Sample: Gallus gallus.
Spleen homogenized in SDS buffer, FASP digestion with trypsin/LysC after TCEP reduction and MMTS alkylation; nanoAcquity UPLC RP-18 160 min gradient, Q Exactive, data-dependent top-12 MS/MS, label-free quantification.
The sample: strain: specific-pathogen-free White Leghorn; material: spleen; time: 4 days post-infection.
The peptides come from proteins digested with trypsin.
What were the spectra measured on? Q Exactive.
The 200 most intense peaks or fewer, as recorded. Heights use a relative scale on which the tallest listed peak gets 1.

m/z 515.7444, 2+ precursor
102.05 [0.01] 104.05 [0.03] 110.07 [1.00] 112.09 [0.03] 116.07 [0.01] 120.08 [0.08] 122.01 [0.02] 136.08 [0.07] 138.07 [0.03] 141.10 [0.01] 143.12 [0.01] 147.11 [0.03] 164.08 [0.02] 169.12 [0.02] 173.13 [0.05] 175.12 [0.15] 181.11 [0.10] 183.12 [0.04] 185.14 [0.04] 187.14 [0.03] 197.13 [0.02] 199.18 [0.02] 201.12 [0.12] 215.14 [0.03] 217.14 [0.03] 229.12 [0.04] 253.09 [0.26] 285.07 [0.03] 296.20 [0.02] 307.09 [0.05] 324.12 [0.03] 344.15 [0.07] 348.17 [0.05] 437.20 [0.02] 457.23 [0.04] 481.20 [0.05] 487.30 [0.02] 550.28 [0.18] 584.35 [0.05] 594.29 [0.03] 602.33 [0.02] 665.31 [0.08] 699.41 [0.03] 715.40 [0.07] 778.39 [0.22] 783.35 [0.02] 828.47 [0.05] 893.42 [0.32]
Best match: HDLDLIC(+45.99)R, high, 99%
Mods: methylthio (MMTS) blocking on C7 | Calculated mass: 1029.4736 Da | Precursor mass error: +0.7 ppm | Share of listed intensity explained: 73% | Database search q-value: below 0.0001 | Observed mass: 1029.474 Da | Stretches of unproven order: none
Peak labels: H immonium (110.07) | R-NH3 immonium (112.09) | y1 (175.12) | DL-CO internal (201.12) | DL internal (229.12) | b2 (253.09) | y2-NH3 (307.09) | y2 (324.12) | DLD internal (344.15) | b3-H2O (348.17) | y3 (437.20) | DLDL internal (457.23) | b4 (481.20) | y4 (550.28) | b5 (594.29) | y5 (665.31) | y6 (778.39) | y7 (893.42)